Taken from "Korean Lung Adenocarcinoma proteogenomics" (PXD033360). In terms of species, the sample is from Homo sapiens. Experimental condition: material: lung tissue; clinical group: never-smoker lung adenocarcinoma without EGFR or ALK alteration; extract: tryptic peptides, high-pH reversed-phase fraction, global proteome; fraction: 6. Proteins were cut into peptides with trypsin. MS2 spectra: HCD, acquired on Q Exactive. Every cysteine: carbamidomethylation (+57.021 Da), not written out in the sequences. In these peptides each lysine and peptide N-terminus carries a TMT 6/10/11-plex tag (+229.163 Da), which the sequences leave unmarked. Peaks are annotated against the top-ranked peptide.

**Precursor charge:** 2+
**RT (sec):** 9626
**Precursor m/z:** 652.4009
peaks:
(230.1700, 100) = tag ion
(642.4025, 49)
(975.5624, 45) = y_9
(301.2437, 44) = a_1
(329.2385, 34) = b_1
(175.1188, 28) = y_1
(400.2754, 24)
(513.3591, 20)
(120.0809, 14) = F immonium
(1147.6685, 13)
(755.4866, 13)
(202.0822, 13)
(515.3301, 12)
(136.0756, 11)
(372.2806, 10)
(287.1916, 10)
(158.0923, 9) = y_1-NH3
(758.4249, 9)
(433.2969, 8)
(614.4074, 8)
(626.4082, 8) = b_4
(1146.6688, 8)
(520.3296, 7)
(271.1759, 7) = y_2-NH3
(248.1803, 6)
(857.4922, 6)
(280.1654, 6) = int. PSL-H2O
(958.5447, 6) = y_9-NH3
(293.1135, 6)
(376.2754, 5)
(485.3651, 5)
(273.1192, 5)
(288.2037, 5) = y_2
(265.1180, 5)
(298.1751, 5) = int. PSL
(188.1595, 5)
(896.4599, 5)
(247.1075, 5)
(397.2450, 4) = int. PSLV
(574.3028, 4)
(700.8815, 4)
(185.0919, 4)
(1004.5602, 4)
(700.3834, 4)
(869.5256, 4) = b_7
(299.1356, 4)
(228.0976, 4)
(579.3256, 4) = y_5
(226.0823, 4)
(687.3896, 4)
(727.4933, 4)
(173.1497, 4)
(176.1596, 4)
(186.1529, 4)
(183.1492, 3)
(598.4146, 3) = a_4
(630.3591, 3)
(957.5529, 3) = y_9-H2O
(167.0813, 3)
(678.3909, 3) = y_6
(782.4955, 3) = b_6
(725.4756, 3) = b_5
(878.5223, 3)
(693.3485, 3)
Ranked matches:
1. VPSLVGSFIR - 99%
Modified residues: only the fixed ones
Monoisotopic mass: 1302.7863 Da
Intensity explained: 50%
Precursor neutral mass: 1302.787 Da